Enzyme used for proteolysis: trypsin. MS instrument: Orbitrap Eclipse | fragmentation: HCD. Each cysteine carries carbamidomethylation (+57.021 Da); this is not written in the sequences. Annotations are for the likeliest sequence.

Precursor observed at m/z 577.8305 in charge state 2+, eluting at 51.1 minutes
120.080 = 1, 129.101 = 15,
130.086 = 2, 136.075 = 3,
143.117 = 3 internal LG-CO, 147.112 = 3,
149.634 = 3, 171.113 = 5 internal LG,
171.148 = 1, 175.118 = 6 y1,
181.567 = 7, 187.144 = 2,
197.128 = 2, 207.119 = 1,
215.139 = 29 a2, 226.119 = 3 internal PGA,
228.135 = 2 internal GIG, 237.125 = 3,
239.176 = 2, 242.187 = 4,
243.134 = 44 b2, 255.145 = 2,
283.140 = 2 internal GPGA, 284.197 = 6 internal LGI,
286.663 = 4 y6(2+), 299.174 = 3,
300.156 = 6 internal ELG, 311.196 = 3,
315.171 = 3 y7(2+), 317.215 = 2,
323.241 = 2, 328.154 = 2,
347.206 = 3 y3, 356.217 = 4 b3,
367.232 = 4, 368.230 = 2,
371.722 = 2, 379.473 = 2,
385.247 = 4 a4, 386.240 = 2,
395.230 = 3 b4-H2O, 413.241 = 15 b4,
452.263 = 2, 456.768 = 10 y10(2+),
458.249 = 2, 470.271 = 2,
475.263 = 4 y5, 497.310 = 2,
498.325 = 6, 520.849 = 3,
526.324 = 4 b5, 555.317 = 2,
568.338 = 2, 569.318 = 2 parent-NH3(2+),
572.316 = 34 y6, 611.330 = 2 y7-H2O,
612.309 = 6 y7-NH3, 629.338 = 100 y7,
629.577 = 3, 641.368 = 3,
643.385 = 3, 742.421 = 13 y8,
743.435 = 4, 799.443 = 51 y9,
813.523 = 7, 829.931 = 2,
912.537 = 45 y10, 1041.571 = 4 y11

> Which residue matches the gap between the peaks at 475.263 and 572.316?
A gap of 97.053 fits proline (P), residue mass 97.053.

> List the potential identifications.
LELGIGPGAATR
Conf.: very strong

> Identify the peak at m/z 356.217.
What appears at m/z 356.217 is b3, namely the first 3 residues (LEL), charge 1+.